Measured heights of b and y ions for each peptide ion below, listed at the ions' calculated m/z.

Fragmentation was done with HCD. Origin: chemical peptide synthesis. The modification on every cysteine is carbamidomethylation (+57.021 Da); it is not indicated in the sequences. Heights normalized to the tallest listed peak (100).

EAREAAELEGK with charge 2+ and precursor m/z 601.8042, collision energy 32
147.1128 | 21 y1+
201.0870 | 1 b2+
204.1343 | 100 y2+
333.1768 | 21 y3+
357.1881 | 5 b3+
379.1774 | 4 b7++
435.7194 | 3 b8++
446.2609 | 19 y4+
486.2307 | 3 b4+
500.2407 | 2 b9++
501.7644 | 1 y9++
537.2829 | 34 y10++
557.2678 | 5 b5+
575.3035 | 5 y5+
628.3049 | 15 b6+
646.3406 | 5 y6+
717.3777 | 4 y7+
757.3475 | 78 b7+
846.4203 | 5 y8+
870.4316 | 51 b8+
999.4742 | 85 b9+
1056.4956 | 27 b10+

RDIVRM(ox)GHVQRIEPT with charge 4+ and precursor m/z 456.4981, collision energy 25
120.0655 | 15 y1+
217.1183 | 31 y2+
272.1353 | 6 b2+
327.8398 | 9 b8+++
360.8625 | 2 b9+++
385.2194 | 1 b3+
403.5487 | 2 b10+++
421.7402 | 5 y7++
422.7265 | 2 b7++
455.5825 | 10 b11+++
491.2560 | 29 b8++
493.2771 | 4 b12+++
517.9523 | 8 y13+++
536.2913 | 100 b13+++
568.6423 | 5 b14+++
615.3461 | 3 y5+
743.4046 | 9 y6+
842.4730 | 2 y7+

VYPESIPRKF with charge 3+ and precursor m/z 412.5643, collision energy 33
166.0863 | 28 y1+
263.1390 | 10 b2+
294.1812 | 7 y2+
438.7505 | 4 y7++
487.2769 | 33 y8++
547.3351 | 77 y4+
660.4191 | 14 y5+
747.4512 | 100 y6+
876.4938 | 69 y7+
973.5466 | 3 y8+

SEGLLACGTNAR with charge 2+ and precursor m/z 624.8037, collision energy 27
175.1190 | 4 y1+
217.0819 | 17 b2+
246.1561 | 2 y2+
274.1034 | 39 b3+
339.6530 | 2 y6++
360.1990 | 8 y3+
375.1716 | 2 y7++
387.1874 | 30 b4+
431.7136 | 6 y8++
461.2467 | 3 y4+
488.2556 | 3 y9++
500.2715 | 10 b5+
516.7664 | 4 y10++
518.2681 | 25 y5+
571.3086 | 5 b6+
678.2988 | 59 y6+
731.3392 | 3 b7+
749.3359 | 100 y7+
862.4200 | 69 y8+
889.4084 | 3 b9+
975.5040 | 4 y9+
1003.4513 | 1 b10+
1032.5255 | 18 y10+

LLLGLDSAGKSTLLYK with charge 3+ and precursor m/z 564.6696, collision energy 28
147.1128 | 5 y1+
227.1754 | 29 b2+
310.1761 | 5 y2+
340.2595 | 1 b3+
397.2809 | 1 b4+
423.2602 | 1 y3+
534.3084 | 3 y10++
591.8219 | 6 y11++
648.3639 | 6 y12++
676.8746 | 42 y13++
724.4240 | 3 y6+
733.4167 | 100 y14++
789.9587 | 15 y15++
852.5189 | 1 y7+
909.5404 | 3 y8+
980.5775 | 1 y9+
1067.6095 | 1 y10+
1156.6572 | 2 b12+
1182.6365 | 1 y11+

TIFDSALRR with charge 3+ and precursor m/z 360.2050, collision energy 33
166.1137 | 1 y2++
175.1190 | 26 y1+
215.1390 | 5 b2+
222.6557 | 1 y3++
258.1743 | 3 y4++
301.6903 | 100 y5++
331.2201 | 1 y2+
359.2037 | 16 y6++
432.7379 | 91 y7++
444.3041 | 2 y3+
489.2800 | 8 y8++
515.3412 | 1 y4+
602.3733 | 4 y5+
717.4002 | 3 y6+
864.4686 | 1 y7+

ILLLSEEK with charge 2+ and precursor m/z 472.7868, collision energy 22
147.1128 | 1 y1+
227.1754 | 62 b2+
276.1554 | 2 y2+
340.2595 | 13 b3+
359.7027 | 5 y6++
405.1980 | 1 y3+
453.3435 | 2 b4+
492.2300 | 15 y4+
540.3755 | 1 b5+
605.3141 | 26 y5+
669.4182 | 1 b6+
718.3981 | 100 y6+
798.4608 | 1 b7+
831.4822 | 15 y7+

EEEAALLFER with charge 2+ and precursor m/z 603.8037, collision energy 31
175.1190 | 21 y1+
259.0925 | 25 b2+
304.1616 | 14 y2+
339.2027 | 4 y5++
388.1351 | 8 b3+
451.2299 | 64 y3+
459.1722 | 4 b4+
530.2093 | 3 b5+
564.3140 | 95 y4+
643.2933 | 1 b6+
677.3981 | 95 y5+
748.4352 | 100 y6+
819.4723 | 71 y7+
948.5149 | 65 y8+
1077.5575 | 3 y9+

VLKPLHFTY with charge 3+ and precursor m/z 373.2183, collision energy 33
182.0812 | 100 y1+
213.1598 | 32 b2+
283.1288 | 19 y2+
344.7289 | 24 b6++
567.2562 | 34 y4+
688.4504 | 55 b6+
777.3930 | 38 y6+

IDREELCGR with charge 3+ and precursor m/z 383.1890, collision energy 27
175.1190 | 2 y1+
196.5892 | 2 y3++
229.1183 | 1 b2+
232.1404 | 7 y2+
253.1312 | 1 y4++
322.1559 | 3 b5++
378.6980 | 1 b6++
385.2194 | 1 b3+
392.1711 | 27 y3+
460.2244 | 20 y7++
505.2551 | 8 y4+
514.2620 | 2 b4+
517.7378 | 100 y8++
634.2977 | 1 y5+
643.3046 | 17 b5+
756.3887 | 3 b6+
763.3403 | 2 y6+

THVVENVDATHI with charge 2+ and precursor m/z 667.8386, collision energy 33
239.1139 | 100 b2+
269.1608 | 37 y2+
338.1823 | 51 b3+
370.2085 | 11 y3+
437.2507 | 7 b4+
441.2456 | 7 y4+
556.2725 | 7 y5+
566.2933 | 4 b5+
602.2913 | 3 b11++
617.3148 | 7 y11++
655.3409 | 4 y6+
680.3362 | 5 b6+
769.3839 | 6 y7+
779.4046 | 4 b7+
894.4316 | 3 b8+
898.4265 | 10 y8+
965.4687 | 8 b9+
997.4949 | 28 y9+
1066.5164 | 5 b10+
1096.5634 | 25 y10+